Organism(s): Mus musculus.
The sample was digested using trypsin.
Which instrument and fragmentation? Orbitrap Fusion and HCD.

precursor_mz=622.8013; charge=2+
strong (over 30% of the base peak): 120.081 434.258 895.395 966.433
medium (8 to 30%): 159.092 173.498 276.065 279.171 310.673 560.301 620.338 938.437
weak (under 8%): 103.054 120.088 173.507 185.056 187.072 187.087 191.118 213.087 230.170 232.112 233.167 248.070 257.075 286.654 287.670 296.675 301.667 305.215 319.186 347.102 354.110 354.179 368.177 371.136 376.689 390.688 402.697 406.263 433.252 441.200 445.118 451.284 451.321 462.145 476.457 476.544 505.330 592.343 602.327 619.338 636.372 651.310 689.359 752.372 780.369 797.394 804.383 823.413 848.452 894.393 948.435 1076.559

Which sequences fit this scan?
(tmtpro)-EWC(cam)DAFL - high, 95%

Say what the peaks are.
immonium F 120.081
b4+ 895.395
b1+ 434.258
b5+ 966.433
b2+ 620.338
y2+ 279.171
immonium W 159.092
a5+ 938.437
internal C(cam)D 276.065
a2+ 592.343
b3+ 780.369
a1+ 406.263
cleaved tag 305.215
internal WC(cam)D 462.145
internal C(cam)DA 347.102
a3+ 752.372
b2-H2O+ 602.327
internal DA 187.072
internal C(cam)D-CO 248.070